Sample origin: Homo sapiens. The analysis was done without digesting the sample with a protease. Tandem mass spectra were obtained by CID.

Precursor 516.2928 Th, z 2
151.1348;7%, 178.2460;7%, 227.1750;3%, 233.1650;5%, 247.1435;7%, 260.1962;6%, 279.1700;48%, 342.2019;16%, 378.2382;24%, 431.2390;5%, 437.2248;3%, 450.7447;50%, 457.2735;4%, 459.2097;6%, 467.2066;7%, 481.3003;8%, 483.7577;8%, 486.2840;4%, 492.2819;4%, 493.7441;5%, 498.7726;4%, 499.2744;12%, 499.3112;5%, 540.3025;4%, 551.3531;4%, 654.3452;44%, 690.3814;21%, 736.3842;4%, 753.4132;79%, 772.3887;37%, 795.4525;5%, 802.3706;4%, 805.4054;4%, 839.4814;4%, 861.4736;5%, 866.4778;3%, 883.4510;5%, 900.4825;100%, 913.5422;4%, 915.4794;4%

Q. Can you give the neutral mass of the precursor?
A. 1030.571 Da [(m/z − 1.00728) × 2].

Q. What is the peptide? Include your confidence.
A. LLDPTNVFI (confidence 99%)

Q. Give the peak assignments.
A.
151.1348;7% ?, 178.2460;7% ?, 227.1750;3% b2, 233.1650;5% ?, 247.1435;7% internal VF, 260.1962;6% ?, 279.1700;48% y2, 342.2019;16% b3, 378.2382;24% y3, 431.2390;5% ?, 437.2248;3% ?, 450.7447;50% ?, 457.2735;4% ?, 459.2097;6% ?, 467.2066;7% ?, 481.3003;8% ?, 483.7577;8% ?, 486.2840;4% ?, 492.2819;4% y4, 493.7441;5% ?, 498.7726;4% ?, 499.2744;12% ?, 499.3112;5% ?, 540.3025;4% b5, 551.3531;4% ?, 654.3452;44% b6, 690.3814;21% y6, 736.3842;4% b7-NH3, 753.4132;79% b7, 772.3887;37% ?, 795.4525;5% ?, 802.3706;4% ?, 805.4054;4% y7, 839.4814;4% ?, 861.4736;5% ?, 866.4778;3% ?, 883.4510;5% b8-NH3, 900.4825;100% b8, 913.5422;4% ?, 915.4794;4% ?